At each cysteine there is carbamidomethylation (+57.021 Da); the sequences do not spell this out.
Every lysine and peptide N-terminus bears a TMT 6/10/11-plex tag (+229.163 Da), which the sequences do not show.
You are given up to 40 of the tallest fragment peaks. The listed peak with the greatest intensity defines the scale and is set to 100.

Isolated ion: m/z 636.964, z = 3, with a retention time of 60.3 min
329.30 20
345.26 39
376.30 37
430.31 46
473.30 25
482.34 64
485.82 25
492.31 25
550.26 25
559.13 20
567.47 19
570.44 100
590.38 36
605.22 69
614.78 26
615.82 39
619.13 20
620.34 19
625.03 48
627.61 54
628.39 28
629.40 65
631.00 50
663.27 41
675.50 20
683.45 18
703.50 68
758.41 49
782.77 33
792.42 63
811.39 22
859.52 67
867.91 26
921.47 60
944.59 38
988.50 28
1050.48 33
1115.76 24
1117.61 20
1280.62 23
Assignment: MMGNEEETEFHGLR
Probability: 0.99
Modifications: only the fixed ones
Calculated mass: 1907.8709 Da
Matched intensity: 58%
Bond coverage: 11 of 13
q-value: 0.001
Termini: one end was not made by the enzyme
Fragment assignments: y7 859.52, y5 629.40, y4 482.34, b5 792.42, b6 921.47, p-H2O^3+ 631.00, y6 758.41, y7^2+ 430.31, b4 663.27, y3 345.26, b11^2+ 782.77, b7 1050.48, y8 988.50, y10-H2O^2+ 614.78, b13^2+ 867.91, y9-H2O^2+ 550.26, y12^3+ 473.30, b2 492.31, y8-H2O^2+ 485.82, b9 1280.62, b12^2+ 811.39, y9 1117.61, y9^2+ 559.13, b8-H2O^2+ 567.47

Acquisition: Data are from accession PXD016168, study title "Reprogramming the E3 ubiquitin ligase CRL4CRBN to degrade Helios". Derived from Homo sapiens. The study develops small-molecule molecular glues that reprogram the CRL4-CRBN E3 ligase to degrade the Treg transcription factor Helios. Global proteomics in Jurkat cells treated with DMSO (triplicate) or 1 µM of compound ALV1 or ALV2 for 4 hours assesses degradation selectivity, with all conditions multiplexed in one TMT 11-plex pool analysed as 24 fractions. Sample details: run type: fraction series; strain: Jurkat; material: cells; health: T-cell acute lymphoblastic leukemia cell line; time: 4 hours; tmt channels: vehicle (DMSO) x3, ALV1 1 µM, ALV2 1 µM; fraction: 10. For digestion, trypsin was used. Spectra from Orbitrap Fusion Lumos, fragmentation method CID. Low-resolution MS/MS; allow 0.5 m/z on fragment masses.